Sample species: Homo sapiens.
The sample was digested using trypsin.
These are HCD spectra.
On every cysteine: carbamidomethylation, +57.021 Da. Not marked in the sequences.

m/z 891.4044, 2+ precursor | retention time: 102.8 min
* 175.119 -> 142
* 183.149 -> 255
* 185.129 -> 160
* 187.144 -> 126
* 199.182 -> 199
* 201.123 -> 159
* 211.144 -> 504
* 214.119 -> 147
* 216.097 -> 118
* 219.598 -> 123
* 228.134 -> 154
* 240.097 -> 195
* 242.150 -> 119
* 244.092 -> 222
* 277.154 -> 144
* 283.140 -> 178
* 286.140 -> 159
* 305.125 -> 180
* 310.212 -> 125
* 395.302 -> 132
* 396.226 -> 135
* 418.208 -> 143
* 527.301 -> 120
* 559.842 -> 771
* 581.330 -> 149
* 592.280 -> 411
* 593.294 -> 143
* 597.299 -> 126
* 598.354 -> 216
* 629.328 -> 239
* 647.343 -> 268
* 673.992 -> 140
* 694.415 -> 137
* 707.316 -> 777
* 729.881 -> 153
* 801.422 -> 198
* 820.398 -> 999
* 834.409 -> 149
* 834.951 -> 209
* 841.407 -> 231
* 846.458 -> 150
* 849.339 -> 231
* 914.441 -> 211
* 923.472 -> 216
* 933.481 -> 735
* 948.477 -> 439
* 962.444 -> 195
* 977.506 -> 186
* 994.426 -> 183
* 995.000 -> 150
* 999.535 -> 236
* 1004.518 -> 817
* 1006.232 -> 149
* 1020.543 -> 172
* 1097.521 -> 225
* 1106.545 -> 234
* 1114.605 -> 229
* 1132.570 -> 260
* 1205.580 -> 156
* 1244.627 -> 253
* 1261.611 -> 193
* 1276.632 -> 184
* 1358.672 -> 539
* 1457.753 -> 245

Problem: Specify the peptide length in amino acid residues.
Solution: Residues: 16.

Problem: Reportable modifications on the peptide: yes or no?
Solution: Yes. The peptide carries the following: carbamylation on the N-terminus.

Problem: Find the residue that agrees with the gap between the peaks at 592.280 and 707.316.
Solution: Between the peaks lies a gap of 115.036, matching aspartate (D), for which the residue mass is 115.027.

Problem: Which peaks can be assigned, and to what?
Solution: 175.119 = y1, 592.280 = y5, 707.316 = y6, 820.398 = y7, 933.481 = y8, 1004.518 = y9, 1132.570 = y10, 1261.611 = y11, 841.407 = y15++, 305.125 = b3, 849.339 = b8

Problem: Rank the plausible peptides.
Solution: (+43.01)-GFGTDEQAIIDCLGSR
Reliability: highly likely